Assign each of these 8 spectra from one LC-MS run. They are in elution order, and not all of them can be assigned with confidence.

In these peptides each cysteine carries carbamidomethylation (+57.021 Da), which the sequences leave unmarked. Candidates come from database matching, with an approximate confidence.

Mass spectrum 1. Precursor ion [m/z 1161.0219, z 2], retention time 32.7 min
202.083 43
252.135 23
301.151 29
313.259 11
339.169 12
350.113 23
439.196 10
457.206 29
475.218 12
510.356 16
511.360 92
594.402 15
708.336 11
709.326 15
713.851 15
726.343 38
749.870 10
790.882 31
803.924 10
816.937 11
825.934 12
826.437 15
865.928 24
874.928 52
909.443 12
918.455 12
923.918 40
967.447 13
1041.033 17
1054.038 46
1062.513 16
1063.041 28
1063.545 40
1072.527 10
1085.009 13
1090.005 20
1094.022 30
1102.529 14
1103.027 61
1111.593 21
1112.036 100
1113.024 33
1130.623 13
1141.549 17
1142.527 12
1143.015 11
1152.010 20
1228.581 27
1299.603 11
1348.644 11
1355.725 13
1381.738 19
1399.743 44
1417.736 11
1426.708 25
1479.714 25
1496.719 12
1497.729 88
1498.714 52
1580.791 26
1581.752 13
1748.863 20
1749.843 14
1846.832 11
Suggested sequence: SNVSSPAT[Phospho]PTASSSSSTT[Phospho]PTR[Label:13C(6)]K[Label:2H(4)] (very likely, 85%); or SNVSSPAT[Phospho]PTASSSSS[Phospho]TTPTR[Label:13C(6)]K[Label:2H(4)] (long shot, 5%)
Mods: phosphorylation on T8, phosphorylation on T18, a heavy SILAC label on R21 and a SILAC label on K22; Elemental formula: C80[13C]6H145[2H]4N27O43P2; Mass error: +2.7 ppm; From protein: TP53-binding protein 1 (TP53BP1, Q12888); Location: 1631-1652; Organism: Homo sapiens
Ion assignments for the leading candidate:
202.083 43 b2
252.135 23 unknown
301.151 29 b3
313.259 11 y2
339.169 12 unknown
350.113 23 int. PAT[Phospho]
439.196 10 unknown
457.206 29 b5-H2O
475.218 12 b5
510.356 16 unknown
511.360 92 y4
594.402 15 y5-H3PO4
708.336 11 unknown
709.326 15 unknown
713.851 15 unknown
726.343 38 b8-H3PO4
749.870 10 unknown
790.882 31 y15-H3PO4++
803.924 10 unknown
816.937 11 unknown
825.934 12 unknown
826.437 15 unknown
865.928 24 unknown
874.928 52 y17-H3PO4++
909.443 12 unknown
918.455 12 y18-H3PO4++
923.918 40 y17++
967.447 13 y18++
1041.033 17 unknown
1054.038 46 unknown
1062.513 16 unknown
1063.041 28 unknown
1063.545 40 unknown
1072.527 10 unknown
1085.009 13 unknown
1090.005 20 unknown
1094.022 30 unknown
1102.529 14 unknown
1103.027 61 unknown
1111.593 21 unknown
1112.036 100 p-H3PO4++
1113.024 33 unknown
1130.623 13 y11-H3PO4
1141.549 17 y10
1142.527 12 unknown
1143.015 11 unknown
1152.010 20 p-H2O++
1228.581 27 y11
1299.603 11 y12
1348.644 11 unknown
1355.725 13 unknown
1381.738 19 unknown
1399.743 44 y14-H3PO4
1417.736 11 unknown
1426.708 25 unknown
1479.714 25 y14-H2O
1496.719 12 unknown
1497.729 88 y14
1498.714 52 unknown
1580.791 26 unknown
1581.752 13 unknown
1748.863 20 y17-H3PO4
1749.843 14 unknown
1846.832 11 y17

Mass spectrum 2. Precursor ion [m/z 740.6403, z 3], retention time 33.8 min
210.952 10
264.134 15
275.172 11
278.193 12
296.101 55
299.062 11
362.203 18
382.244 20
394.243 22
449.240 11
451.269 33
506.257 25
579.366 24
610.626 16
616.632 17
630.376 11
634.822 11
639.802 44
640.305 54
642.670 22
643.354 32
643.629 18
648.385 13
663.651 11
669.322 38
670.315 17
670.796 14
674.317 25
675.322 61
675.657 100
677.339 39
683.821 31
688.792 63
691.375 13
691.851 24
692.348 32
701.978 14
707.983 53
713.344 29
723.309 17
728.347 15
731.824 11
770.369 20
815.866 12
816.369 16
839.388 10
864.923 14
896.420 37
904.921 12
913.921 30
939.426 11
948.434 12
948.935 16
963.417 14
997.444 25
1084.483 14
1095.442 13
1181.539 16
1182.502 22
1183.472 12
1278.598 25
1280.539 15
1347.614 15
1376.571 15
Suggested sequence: KS[Phospho]PVGKS[Phospho]PPSTGS[Phospho]TYGSSQK (very likely, 95%)
Mods: phosphorylation on S2, phosphorylation on S7 and phosphorylation on S13; Elemental formula: C84H141N24O40P3; Mass error: +1.8 ppm; From protein: Thyroid hormone receptor-associated protein 3 (THRAP3, Q9Y2W1); Location: 314-333; Organism: Homo sapiens
Ion assignments:
210.952 10 unknown
264.134 15 unknown
275.172 11 y2
278.193 12 unknown
296.101 55 b2
299.062 11 unknown
362.203 18 y3
382.244 20 int. PVGK
394.243 22 b4-H3PO4
449.240 11 y4
451.269 33 b5-H3PO4
506.257 25 y5
579.366 24 b6-H3PO4
610.626 16 unknown
616.632 17 unknown
630.376 11 unknown
634.822 11 unknown
639.802 44 y13-H3PO4++
640.305 54 y13-H3PO4++ iso1
642.670 22 unknown
643.354 32 unknown
643.629 18 unknown
648.385 13 unknown
663.651 11 unknown
669.322 38 y6
670.315 17 unknown
670.796 14 unknown
674.317 25 unknown
675.322 61 unknown
675.657 100 unknown
677.339 39 b6
683.821 31 unknown
688.792 63 y13++
691.375 13 unknown
691.851 24 unknown
692.348 32 unknown
701.978 14 unknown
707.983 53 p-H3PO4+++
713.344 29 unknown
723.309 17 y14-H3PO4++
728.347 15 unknown
731.824 11 unknown
770.369 20 y7
815.866 12 y16-H3PO4++
816.369 16 y16-H3PO4++ iso1
839.388 10 y8-H3PO4
864.923 14 unknown
896.420 37 y9-H3PO4
904.921 12 unknown
913.921 30 y18-H3PO4++
939.426 11 unknown
948.434 12 unknown
948.935 16 unknown
963.417 14 unknown
997.444 25 unknown
1084.483 14 y11-H3PO4
1095.442 13 y10
1181.539 16 y12-H3PO4
1182.502 22 unknown
1183.472 12 unknown
1278.598 25 y13-H3PO4
1280.539 15 unknown
1347.614 15 unknown
1376.571 15 y13

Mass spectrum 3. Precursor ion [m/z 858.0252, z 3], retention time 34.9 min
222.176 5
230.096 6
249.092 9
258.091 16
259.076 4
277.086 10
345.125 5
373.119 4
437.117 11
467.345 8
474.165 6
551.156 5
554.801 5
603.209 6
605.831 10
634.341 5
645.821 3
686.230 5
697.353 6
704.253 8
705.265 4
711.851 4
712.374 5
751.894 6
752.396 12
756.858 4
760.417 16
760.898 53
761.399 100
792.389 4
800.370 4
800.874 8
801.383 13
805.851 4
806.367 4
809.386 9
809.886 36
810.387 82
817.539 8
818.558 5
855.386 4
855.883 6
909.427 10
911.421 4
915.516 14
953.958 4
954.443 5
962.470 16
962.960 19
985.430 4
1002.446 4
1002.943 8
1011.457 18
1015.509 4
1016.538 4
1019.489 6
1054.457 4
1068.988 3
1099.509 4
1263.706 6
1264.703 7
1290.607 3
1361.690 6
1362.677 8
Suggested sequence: M[Oxidation]ECNPSQVNGSR[Label:13C(6)]NS[Phospho]PDECSVAK[Label:2H(4)] (likely, 80%); or M[Oxidation]ECNPSQVNGS[Phospho]R[Label:13C(6)]NSPDECSVAK[Label:2H(4)] (long shot, 10%)
From protein: Transcriptional regulator ERG (ERG, P11308); Location: 68-89; Organism: Homo sapiens
Ion assignments for the leading candidate:
222.176 5 y2
230.096 6 unknown
249.092 9 a2
258.091 16 unknown
259.076 4 b2-H2O
277.086 10 b2
345.125 5 unknown
373.119 4 b3-CH4SO
437.117 11 b3
467.345 8 unknown
474.165 6 unknown
551.156 5 b4
554.801 5 unknown
603.209 6 unknown
605.831 10 unknown
634.341 5 unknown
645.821 3 unknown
686.230 5 unknown
697.353 6 y6
704.253 8 unknown
705.265 4 unknown
711.851 4 unknown
712.374 5 unknown
751.894 6 unknown
752.396 12 unknown
756.858 4 y14-H3PO4++
760.417 16 unknown
760.898 53 unknown
761.399 100 unknown
792.389 4 unknown
800.370 4 unknown
800.874 8 unknown
801.383 13 unknown
805.851 4 y14++
806.367 4 unknown
809.386 9 unknown
809.886 36 unknown
810.387 82 unknown
817.539 8 unknown
818.558 5 unknown
855.386 4 y15++
855.883 6 y15++ iso1
909.427 10 y8
911.421 4 unknown
915.516 14 unknown
953.958 4 unknown
954.443 5 unknown
962.470 16 y18-H3PO4++
962.960 19 unknown
985.430 4 unknown
1002.446 4 y18-H2O++
1002.943 8 y18-NH3++
1011.457 18 y18++
1015.509 4 unknown
1016.538 4 unknown
1019.489 6 y19-H3PO4++
1054.457 4 unknown
1068.988 3 unknown
1099.509 4 y20-H3PO4++
1263.706 6 unknown
1264.703 7 unknown
1290.607 3 unknown
1361.690 6 unknown
1362.677 8 unknown

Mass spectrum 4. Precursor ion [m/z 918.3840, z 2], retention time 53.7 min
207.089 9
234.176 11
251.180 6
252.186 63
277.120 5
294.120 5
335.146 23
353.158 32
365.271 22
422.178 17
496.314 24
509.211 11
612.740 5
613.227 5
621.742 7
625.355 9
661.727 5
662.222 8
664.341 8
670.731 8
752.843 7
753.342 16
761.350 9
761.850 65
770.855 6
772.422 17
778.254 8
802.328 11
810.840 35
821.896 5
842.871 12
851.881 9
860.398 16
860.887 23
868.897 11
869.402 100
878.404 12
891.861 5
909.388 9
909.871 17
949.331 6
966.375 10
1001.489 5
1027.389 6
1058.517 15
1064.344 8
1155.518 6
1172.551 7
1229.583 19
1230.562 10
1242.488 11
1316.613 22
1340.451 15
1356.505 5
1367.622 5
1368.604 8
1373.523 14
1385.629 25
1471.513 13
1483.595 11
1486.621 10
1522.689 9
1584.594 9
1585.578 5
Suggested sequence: SQHS[Phospho]SGNGNDFEMITK[Label:2H(4)] (very likely, 95%)
Mods: phosphorylation on S4 and a SILAC label on K16; Elemental formula: C71H107[2H]4N22O31PS; Mass error: +2.1 ppm; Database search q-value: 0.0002; From protein: Translocation protein SEC62 (SEC62, Q99442); Location: 353-368; Organism: Homo sapiens
Ion assignments:
207.089 9 unknown
234.176 11 y2-H2O
251.180 6 unknown
252.186 63 y2
277.120 5 int. FE
294.120 5 unknown
335.146 23 b3-H2O
353.158 32 b3
365.271 22 y3
422.178 17 b4-H3PO4
496.314 24 y4
509.211 11 b5-H3PO4
612.740 5 unknown
613.227 5 unknown
621.742 7 b12-H3PO4++
625.355 9 y5
661.727 5 b12-H2O++
662.222 8 b12-NH3++
664.341 8 unknown
670.731 8 b12++
752.843 7 unknown
753.342 16 unknown
761.350 9 unknown
761.850 65 y14-H3PO4++
770.855 6 unknown
772.422 17 y6
778.254 8 b7
802.328 11 y14-NH3++
810.840 35 y14++
821.896 5 unknown
842.871 12 unknown
851.881 9 unknown
860.398 16 unknown
860.887 23 unknown
868.897 11 unknown
869.402 100 p-H3PO4++
878.404 12 unknown
891.861 5 unknown
909.388 9 p-H2O++
909.871 17 p-NH3++
949.331 6 unknown
966.375 10 b10-H3PO4
1001.489 5 y8
1027.389 6 unknown
1058.517 15 y9
1064.344 8 b10
1155.518 6 y10-NH3
1172.551 7 y10
1229.583 19 y11
1230.562 10 unknown
1242.488 11 b12-H3PO4
1316.613 22 y12
1340.451 15 b12
1356.505 5 unknown
1367.622 5 unknown
1368.604 8 unknown
1373.523 14 b13-H3PO4
1385.629 25 y13-H3PO4
1471.513 13 b13
1483.595 11 y13
1486.621 10 b14-H3PO4
1522.689 9 y14-H3PO4
1584.594 9 b14
1585.578 5 unknown

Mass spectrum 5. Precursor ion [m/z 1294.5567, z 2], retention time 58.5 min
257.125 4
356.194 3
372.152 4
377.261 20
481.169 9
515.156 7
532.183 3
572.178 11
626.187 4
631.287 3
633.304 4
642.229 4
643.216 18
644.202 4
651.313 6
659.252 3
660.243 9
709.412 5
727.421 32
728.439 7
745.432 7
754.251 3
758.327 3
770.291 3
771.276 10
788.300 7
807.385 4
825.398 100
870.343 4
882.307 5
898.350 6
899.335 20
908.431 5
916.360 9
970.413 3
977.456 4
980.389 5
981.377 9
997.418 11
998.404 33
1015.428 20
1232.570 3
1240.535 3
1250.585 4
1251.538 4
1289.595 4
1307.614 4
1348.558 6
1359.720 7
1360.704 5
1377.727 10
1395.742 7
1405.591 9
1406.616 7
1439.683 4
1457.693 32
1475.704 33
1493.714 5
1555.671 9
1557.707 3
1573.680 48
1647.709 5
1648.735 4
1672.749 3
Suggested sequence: QENCGAQQVPAGPGTST[Phospho]PPSS[Phospho]PVR[Label:13C(6)] (likely, 80%); or QENCGAQQVPAGPGTST[Phospho]PPS[Phospho]SPVR[Label:13C(6)] (long shot, 10%)
From protein: tRNA-dihydrouridine(47) synthase [NAD(P)(+)]-like (DUS3L, Q96G46); Location: 257-280; Organism: Homo sapiens
Ion assignments for the leading candidate:
257.125 4 int. QQ
356.194 3 int. QQV
372.152 4 b3
377.261 20 y3
481.169 9 unknown
515.156 7 b4-NH3
532.183 3 b4
572.178 11 b5-NH3
626.187 4 unknown
631.287 3 y5
633.304 4 unknown
642.229 4 b6-H2O
643.216 18 b6-NH3
644.202 4 unknown
651.313 6 unknown
659.252 3 unknown
660.243 9 b6
709.412 5 unknown
727.421 32 y7-H3PO4
728.439 7 unknown
745.432 7 unknown
754.251 3 unknown
758.327 3 unknown
770.291 3 b7-H2O
771.276 10 b7-NH3
788.300 7 b7
807.385 4 y7-H2O
825.398 100 y7
870.343 4 unknown
882.307 5 unknown
898.350 6 b8-H2O
899.335 20 b8-NH3
908.431 5 y8-H3PO4
916.360 9 b8
970.413 3 unknown
977.456 4 unknown
980.389 5 unknown
981.377 9 unknown
997.418 11 b9-H2O
998.404 33 b9-NH3
1015.428 20 b9
1232.570 3 unknown
1240.535 3 b12
1250.585 4 y12-H3PO4
1251.538 4 unknown
1289.595 4 unknown
1307.614 4 y13-H3PO4
1348.558 6 y12
1359.720 7 unknown
1360.704 5 unknown
1377.727 10 unknown
1395.742 7 unknown
1405.591 9 y13
1406.616 7 unknown
1439.683 4 unknown
1457.693 32 unknown
1475.704 33 y15-H3PO4
1493.714 5 unknown
1555.671 9 y15-H2O
1557.707 3 unknown
1573.680 48 y15
1647.709 5 unknown
1648.735 4 unknown
1672.749 3 y16

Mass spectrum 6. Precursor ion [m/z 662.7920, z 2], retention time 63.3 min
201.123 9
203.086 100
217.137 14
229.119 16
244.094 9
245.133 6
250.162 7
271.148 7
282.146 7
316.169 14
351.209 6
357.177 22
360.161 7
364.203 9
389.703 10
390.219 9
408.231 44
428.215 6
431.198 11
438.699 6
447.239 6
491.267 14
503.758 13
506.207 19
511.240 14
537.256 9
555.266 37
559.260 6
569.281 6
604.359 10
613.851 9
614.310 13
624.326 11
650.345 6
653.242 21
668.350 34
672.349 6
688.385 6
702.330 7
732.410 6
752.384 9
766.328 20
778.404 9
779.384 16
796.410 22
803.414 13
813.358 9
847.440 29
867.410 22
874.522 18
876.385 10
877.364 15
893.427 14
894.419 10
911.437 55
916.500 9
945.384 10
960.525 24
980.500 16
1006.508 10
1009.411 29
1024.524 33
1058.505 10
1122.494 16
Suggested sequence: AMLDQLM[Oxidation]GTS[Phospho]R[Label:13C(6)] (very likely, 90%); or AMLDQLM[Oxidation]GT[Phospho]SR[Label:13C(6)] (long shot, 10%)
Mods: oxidation on M7, phosphorylation on S10 and a heavy SILAC label on R11; Elemental formula: C43[13C]6H88N15O21PS2; Mass error: +2.6 ppm; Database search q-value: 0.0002; From protein: Putative RNA-binding protein Luc7-like 2 (LUC7L2, Q9Y383); Location: 9-19; Organism: Homo sapiens
Ion assignments for the leading candidate:
201.123 9 int. LD-CO
203.086 100 b2
217.137 14 int. ML-CO
229.119 16 int. LD
244.094 9 int. DQ
245.133 6 int. ML
250.162 7 y2-H3PO4
271.148 7 unknown
282.146 7 unknown
316.169 14 b3
351.209 6 y3-H3PO4
357.177 22 int. LDQ
360.161 7 int. MLD
364.203 9 unknown
389.703 10 unknown
390.219 9 unknown
408.231 44 y4-H3PO4
428.215 6 unknown
431.198 11 b4
438.699 6 unknown
447.239 6 unknown
491.267 14 unknown
503.758 13 unknown
506.207 19 y4
511.240 14 unknown
537.256 9 unknown
555.266 37 y5-H3PO4
559.260 6 b5
569.281 6 unknown
604.359 10 unknown
613.851 9 unknown
614.310 13 unknown
624.326 11 unknown
650.345 6 unknown
653.242 21 y5
668.350 34 y6-H3PO4
672.349 6 b6
688.385 6 unknown
702.330 7 y6-CH4SO
732.410 6 unknown
752.384 9 unknown
766.328 20 y6
778.404 9 unknown
779.384 16 unknown
796.410 22 y7-H3PO4
803.414 13 unknown
813.358 9 unknown
847.440 29 unknown
867.410 22 unknown
874.522 18 unknown
876.385 10 b8
877.364 15 y7-NH3
893.427 14 unknown
894.419 10 unknown
911.437 55 y8-H3PO4
916.500 9 unknown
945.384 10 unknown
960.525 24 unknown
980.500 16 unknown
1006.508 10 unknown
1009.411 29 y8
1024.524 33 y9-H3PO4
1058.505 10 y9-CH4SO
1122.494 16 y9

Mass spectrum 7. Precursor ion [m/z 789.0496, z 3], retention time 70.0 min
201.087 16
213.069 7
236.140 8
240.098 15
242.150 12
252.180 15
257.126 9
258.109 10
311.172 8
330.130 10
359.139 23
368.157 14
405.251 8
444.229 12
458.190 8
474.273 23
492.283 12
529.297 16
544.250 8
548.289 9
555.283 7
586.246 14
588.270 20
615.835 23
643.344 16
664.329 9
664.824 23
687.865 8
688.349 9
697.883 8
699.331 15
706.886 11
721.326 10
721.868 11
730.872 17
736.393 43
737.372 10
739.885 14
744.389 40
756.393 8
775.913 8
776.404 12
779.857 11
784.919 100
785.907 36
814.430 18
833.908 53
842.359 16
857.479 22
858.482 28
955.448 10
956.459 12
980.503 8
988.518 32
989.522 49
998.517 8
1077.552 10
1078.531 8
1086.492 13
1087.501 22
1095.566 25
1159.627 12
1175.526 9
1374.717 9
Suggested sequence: AEEQQLPPPLS[Phospho]PPSPSTPNHR[Label:13C(6)] (very likely, 90%); or AEEQQLPPPLSPPS[Phospho]PSTPNHR[Label:13C(6)] (long shot, 5%)
Mods: phosphorylation on S11 and a heavy SILAC label on R21; Elemental formula: C93[13C]6H156N29O36P; Mass error: +2.7 ppm; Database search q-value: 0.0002; From protein: Myosin phosphatase Rho-interacting protein (MPRIP, Q6WCQ1); Location: 279-299; Organism: Homo sapiens
Ion assignments for the leading candidate:
201.087 16 b2
213.069 7 unknown
236.140 8 unknown
240.098 15 unknown
242.150 12 unknown
252.180 15 unknown
257.126 9 unknown
258.109 10 unknown
311.172 8 unknown
330.130 10 b3
359.139 23 unknown
368.157 14 unknown
405.251 8 int. LPPP
444.229 12 unknown
458.190 8 b4
474.273 23 unknown
492.283 12 unknown
529.297 16 y4
544.250 8 unknown
548.289 9 y10++
555.283 7 unknown
586.246 14 b5
588.270 20 unknown
615.835 23 unknown
643.344 16 unknown
664.329 9 unknown
664.824 23 unknown
687.865 8 y13-H3PO4++
688.349 9 unknown
697.883 8 unknown
699.331 15 b6
706.886 11 unknown
721.326 10 unknown
721.868 11 unknown
730.872 17 unknown
736.393 43 y14-H3PO4++
737.372 10 unknown
739.885 14 unknown
744.389 40 unknown
756.393 8 p-H3PO4+++
775.913 8 unknown
776.404 12 unknown
779.857 11 unknown
784.919 100 y15-H3PO4++
785.907 36 unknown
814.430 18 y7
833.908 53 y15++
842.359 16 unknown
857.479 22 unknown
858.482 28 unknown
955.448 10 unknown
956.459 12 unknown
980.503 8 y9-H2O
988.518 32 unknown
989.522 49 unknown
998.517 8 y9
1077.552 10 y10-H2O
1078.531 8 y10-NH3
1086.492 13 unknown
1087.501 22 unknown
1095.566 25 y10
1159.627 12 unknown
1175.526 9 unknown
1374.717 9 y13-H3PO4

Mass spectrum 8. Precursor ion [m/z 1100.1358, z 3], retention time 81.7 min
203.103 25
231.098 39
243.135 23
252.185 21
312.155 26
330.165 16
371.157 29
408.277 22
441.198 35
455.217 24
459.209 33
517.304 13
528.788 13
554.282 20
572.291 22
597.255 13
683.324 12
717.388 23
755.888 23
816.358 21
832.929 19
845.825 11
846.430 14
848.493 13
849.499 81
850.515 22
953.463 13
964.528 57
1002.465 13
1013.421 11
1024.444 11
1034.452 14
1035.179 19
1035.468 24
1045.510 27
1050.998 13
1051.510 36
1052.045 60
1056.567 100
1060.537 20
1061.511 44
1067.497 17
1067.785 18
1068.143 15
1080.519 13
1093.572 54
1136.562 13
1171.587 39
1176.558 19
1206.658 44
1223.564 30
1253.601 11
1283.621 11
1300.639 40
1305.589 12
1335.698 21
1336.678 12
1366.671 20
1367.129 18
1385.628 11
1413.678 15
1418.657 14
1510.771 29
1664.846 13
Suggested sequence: TEAS[Phospho]PESM[Oxidation]LS[Phospho]PSHGSNPIEDPLEAETQHK[Label:2H(4)] (very likely, 95%)
Mods: phosphorylation on S4, oxidation on M8, phosphorylation on S10 and a SILAC label on K29; Elemental formula: C130H202[2H]4N36O58P2S; Mass error: +4.0 ppm; From protein: Bromodomain-containing protein 8 (BRD8, Q9H0E9); Location: 576-604; Organism: Homo sapiens
Ion assignments:
203.103 25 a2
231.098 39 b2
243.135 23 unknown
252.185 21 unknown
312.155 26 unknown
330.165 16 unknown
371.157 29 b4-H3PO4
408.277 22 unknown
441.198 35 unknown
455.217 24 int. PIED
459.209 33 unknown
517.304 13 y4
528.788 13 y9++
554.282 20 unknown
572.291 22 unknown
597.255 13 b6-H3PO4
683.324 12 unknown
717.388 23 y6
755.888 23 y13++
816.358 21 unknown
832.929 19 unknown
845.825 11 b16-H3PO4++
846.430 14 y7
848.493 13 unknown
849.499 81 unknown
850.515 22 unknown
953.463 13 y17++
964.528 57 unknown
1002.465 13 unknown
1013.421 11 unknown
1024.444 11 unknown
1034.452 14 unknown
1035.179 19 unknown
1035.468 24 unknown
1045.510 27 y19++
1050.998 13 unknown
1051.510 36 unknown
1052.045 60 unknown
1056.567 100 y9
1060.537 20 unknown
1061.511 44 unknown
1067.497 17 unknown
1067.785 18 unknown
1068.143 15 unknown
1080.519 13 unknown
1093.572 54 unknown
1136.562 13 y21-H3PO4++
1171.587 39 y10
1176.558 19 y21-H2O++
1206.658 44 unknown
1223.564 30 unknown
1253.601 11 y23-H3PO4++
1283.621 11 y11-NH3
1300.639 40 y11
1305.589 12 unknown
1335.698 21 unknown
1336.678 12 unknown
1366.671 20 unknown
1367.129 18 y24++
1385.628 11 unknown
1413.678 15 unknown
1418.657 14 unknown
1510.771 29 y13
1664.846 13 unknown

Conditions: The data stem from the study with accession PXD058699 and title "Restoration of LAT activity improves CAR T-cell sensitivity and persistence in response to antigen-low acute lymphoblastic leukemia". This one is from Homo sapiens. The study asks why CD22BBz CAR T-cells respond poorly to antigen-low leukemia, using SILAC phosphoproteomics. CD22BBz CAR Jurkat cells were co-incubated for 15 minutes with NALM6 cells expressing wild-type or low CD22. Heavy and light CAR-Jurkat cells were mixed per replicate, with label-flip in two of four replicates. Peptides were produced with trypsin as the protease. Instrument: Q Exactive HF-X (fragmentation by HCD).